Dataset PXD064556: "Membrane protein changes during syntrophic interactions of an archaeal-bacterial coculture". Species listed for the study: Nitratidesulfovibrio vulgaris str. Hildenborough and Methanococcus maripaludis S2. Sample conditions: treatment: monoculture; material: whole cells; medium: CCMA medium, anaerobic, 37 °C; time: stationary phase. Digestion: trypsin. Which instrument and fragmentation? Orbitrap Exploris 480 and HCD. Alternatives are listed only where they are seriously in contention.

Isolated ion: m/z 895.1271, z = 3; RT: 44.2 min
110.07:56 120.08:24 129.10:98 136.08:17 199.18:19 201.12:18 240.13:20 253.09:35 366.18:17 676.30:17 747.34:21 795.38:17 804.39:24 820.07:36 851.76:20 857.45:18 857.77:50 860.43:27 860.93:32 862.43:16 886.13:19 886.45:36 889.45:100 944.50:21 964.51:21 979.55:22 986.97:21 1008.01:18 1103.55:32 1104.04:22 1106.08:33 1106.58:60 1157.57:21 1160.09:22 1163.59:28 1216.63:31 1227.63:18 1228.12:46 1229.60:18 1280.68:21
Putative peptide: TKENPVQVLVDALEN(+0.98)SGPREETTR, 0.30; or TKENPVQ(+0.98)VLVDALENSGPREETTR, 0.20; or other, 0.50
The doubt is over which residue is modified.
Measured neutral mass: 2682.359 Da
Assigned peaks, assuming the first:
110.07 56 ?
120.08 24 ?
129.10 98 ?
136.08 17 ?
199.18 19 ?
201.12 18 ?
240.13 20 ?
253.09 35 ?
366.18 17 ?
676.30 17 ?
747.34 21 ?
795.38 17 ?
804.39 24 ?
820.07 36 ?
851.76 20 ?
857.45 18 ?
857.77 50 ?
860.43 27 ?
860.93 32 b16-H2O++
862.43 16 ?
886.13 19 ?
886.45 36 ?
889.45 100 precursor-NH3+++
944.50 21 ?
964.51 21 ?
979.55 22 ?
986.97 21 ?
1008.01 18 y18++
1103.55 32 ?
1104.04 22 ?
1106.08 33 y20++
1106.58 60 y20++ M+1
1157.57 21 ?
1160.09 22 ?
1163.59 28 ?
1216.63 31 ?
1227.63 18 y22++
1228.12 46 y22++ M+1
1229.60 18 ?
1280.68 21 ?